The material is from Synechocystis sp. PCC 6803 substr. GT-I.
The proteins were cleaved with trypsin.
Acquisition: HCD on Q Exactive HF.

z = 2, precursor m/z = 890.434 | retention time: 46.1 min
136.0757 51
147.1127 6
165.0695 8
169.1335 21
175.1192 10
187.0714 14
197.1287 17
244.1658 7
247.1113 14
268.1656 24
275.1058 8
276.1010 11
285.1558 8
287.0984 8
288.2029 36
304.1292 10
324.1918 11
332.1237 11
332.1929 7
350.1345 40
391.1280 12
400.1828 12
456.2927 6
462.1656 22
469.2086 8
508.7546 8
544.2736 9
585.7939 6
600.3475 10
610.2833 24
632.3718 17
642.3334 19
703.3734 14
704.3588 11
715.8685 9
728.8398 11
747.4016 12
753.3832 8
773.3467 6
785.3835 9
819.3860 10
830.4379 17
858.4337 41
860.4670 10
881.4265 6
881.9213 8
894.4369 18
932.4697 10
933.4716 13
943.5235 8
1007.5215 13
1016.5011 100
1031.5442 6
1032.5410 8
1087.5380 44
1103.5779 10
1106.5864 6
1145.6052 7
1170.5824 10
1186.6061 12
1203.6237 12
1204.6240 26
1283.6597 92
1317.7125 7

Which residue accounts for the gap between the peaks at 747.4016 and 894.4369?
The match is methionine (M) with oxidation: gap 147.0353, residue mass 147.0354.

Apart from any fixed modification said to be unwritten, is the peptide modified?
Yes, modified as follows: cyclisation to pyroglutamate on the N-terminus and oxidation on M9.

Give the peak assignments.
136.0757: imm Y
147.1127: y1
324.1918: b3
585.7939: y9 2+
610.2833: b6
632.3718: y5
728.8398: y12 2+
747.4016: y6
753.3832: y13-CH4SO 2+
773.3467: b7
785.3835: y13 2+
830.4379: y7-CH4SO
858.4337: parent-CH4SO 2+
881.4265: parent-H2O 2+
881.9213: parent-NH3 2+
894.4369: y7
943.5235: y8-CH4SO
1007.5215: y8
1106.5864: y9-CH4SO
1170.5824: y9

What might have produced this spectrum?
{"[-17.0265]-QVLGNDYIM[+15.9949]DSERLK": 0.99}
Apparently also in the isolation window: M[+15.9949]QDAITAVINSADVQGK (2+), giving b2 276.1010, y3 332.1929, b3 391.1280, b4 462.1656, y7 704.3588